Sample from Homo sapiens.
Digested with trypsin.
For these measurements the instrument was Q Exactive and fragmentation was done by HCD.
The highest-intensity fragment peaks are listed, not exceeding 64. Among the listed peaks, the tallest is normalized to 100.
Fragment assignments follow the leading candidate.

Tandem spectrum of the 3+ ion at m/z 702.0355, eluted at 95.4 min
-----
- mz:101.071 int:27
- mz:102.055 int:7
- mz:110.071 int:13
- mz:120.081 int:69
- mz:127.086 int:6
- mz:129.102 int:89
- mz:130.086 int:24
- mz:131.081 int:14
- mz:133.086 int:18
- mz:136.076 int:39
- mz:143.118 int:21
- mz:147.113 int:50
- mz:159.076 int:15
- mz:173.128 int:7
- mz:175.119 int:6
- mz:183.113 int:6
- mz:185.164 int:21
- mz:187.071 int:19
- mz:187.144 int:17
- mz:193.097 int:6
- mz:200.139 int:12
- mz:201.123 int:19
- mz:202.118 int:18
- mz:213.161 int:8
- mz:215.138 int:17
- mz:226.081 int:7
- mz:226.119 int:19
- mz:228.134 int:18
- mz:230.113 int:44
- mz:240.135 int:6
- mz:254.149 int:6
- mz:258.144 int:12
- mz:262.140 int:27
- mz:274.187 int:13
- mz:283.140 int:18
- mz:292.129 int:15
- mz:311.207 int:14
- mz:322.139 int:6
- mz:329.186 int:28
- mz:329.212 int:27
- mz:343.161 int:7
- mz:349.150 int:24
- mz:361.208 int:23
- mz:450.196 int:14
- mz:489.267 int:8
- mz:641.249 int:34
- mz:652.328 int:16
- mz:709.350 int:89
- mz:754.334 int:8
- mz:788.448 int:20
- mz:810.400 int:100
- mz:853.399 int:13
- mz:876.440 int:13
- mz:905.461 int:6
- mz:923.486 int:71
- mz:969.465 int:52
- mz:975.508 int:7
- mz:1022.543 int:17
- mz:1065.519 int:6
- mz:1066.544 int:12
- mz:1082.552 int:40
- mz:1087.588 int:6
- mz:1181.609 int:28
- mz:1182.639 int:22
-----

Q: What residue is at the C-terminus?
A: It is lysine (K).

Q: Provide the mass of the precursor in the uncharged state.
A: 2103.085 Da [(m/z − 1.00728) × 3].

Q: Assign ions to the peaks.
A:
- y1 +K, 147.11
- y2 +D, 262.14
- y3 +V, 361.21
- y4 +Q, 489.27
- y5 +Y, 652.33
- y6 +G, 709.35
- y7 +T, 810.40
- y8 +L, 923.49
- y9 +V, 1022.54
- b3 +KSL, 329.21
- b9, 969.47
- b10 +L, 1082.55
- b11 +V, 1181.61
- y1-H2O, 129.10
- y1-NH3, 130.09
- y8-H2O, 905.46
- b3-H2O, 311.21
- b10-NH3, 1065.52
- internal TG-CO, 131.08
- internal TG, 159.08
- internal SL-CO, 173.13
- internal SL-H2O, 183.11
- internal LV-CO, 185.16
- internal LT-CO, 187.14
- internal QV-CO, 200.14
- internal SL, 201.12
- internal LV, 213.16
- internal LT, 215.14
- internal QV, 228.13
- internal PGQ, 283.14
- internal YQ, 292.13
- internal TGY, 322.14
- internal QVD, 343.16
- internal GYQ, 349.15
- internal TGYQ, 450.20
- internal PGQNED, 641.25
- Q immonium, 101.07
- E immonium, 102.06
- Y immonium, 136.08

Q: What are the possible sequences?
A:
* KSLPGQNEDLVLTGYQVDK, very high

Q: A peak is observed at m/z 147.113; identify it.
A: m/z 147.113 is labelled y1, which refers to the last residue (K), charge 1+.

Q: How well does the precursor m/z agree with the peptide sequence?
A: Expected m/z 702.0355; deviation -0.1 ppm.

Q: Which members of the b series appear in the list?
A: b3, b9, b10 and b11.

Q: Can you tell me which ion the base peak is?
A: Peak at m/z 810.400, assigned y7: the last 7 residues (TGYQVDK), charge 1+.